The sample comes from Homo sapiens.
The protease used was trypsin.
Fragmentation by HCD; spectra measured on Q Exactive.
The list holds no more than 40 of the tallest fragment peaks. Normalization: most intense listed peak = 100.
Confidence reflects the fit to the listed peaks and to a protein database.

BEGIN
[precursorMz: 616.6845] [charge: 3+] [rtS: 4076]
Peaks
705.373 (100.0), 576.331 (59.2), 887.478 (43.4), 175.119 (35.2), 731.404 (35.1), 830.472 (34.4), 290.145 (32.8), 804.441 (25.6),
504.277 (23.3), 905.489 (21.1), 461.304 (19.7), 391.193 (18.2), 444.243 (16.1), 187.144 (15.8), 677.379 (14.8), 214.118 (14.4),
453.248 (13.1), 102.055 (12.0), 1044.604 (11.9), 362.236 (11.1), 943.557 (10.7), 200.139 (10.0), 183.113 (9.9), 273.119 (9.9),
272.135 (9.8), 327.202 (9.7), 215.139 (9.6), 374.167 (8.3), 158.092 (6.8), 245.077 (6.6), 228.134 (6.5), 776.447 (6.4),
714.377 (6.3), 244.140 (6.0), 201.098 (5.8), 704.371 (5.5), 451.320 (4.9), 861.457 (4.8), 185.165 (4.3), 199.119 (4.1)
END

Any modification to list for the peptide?
Yes, it is modified: a TMTpro tag on the N-terminus and deamidation on N13.

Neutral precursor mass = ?
Evaluating 3 × (m/z − 1.00728) gives 1847.032 Da.

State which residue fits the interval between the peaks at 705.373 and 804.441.
They sit 99.068 apart, and that matches valine (V) (residue mass 99.068).

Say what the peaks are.
175.119 -> y1 +R, 290.145 -> y2 +N(+0.98), 391.193 -> y3 +T, 504.277 -> y4 +L, 731.404 -> y6 +NI, 830.472 -> y7 +V, 943.557 -> y8 +I, 1044.604 -> y9 +T, 362.236 -> b1 +(+304.21)-G, 461.304 -> b2 +V, 576.331 -> b3 +D, 705.373 -> b4 +E, 804.441 -> b5 +V, 905.489 -> b6 +T, 158.092 -> y1-NH3, 272.135 -> y2-H2O, 273.119 -> y2-NH3, 374.167 -> y3-NH3, 714.377 -> y6-NH3, 887.478 -> b6-H2O, 677.379 -> a4, 776.447 -> a5, 187.144 -> TI-CO internal, 200.139 -> NI-CO internal, 214.118 -> VN internal, 215.139 -> TI internal, 228.134 -> NI internal, 245.077 -> DE internal, 327.202 -> IVN internal, 102.055 -> immonium E

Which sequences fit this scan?
#1 (+304.21)-GVDEVTIVNILTN(+0.98)R [near certain]

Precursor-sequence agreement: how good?
Theoretical m/z = 616.6848, thus error = -0.4 ppm.

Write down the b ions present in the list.
b1, b2, b3, b4, b5 and b6.

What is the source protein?
Annexin A2 (ANXA2, P07355), residues 50 to 63.

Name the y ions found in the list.
y1, y2, y3, y4, y6, y7, y8 and y9.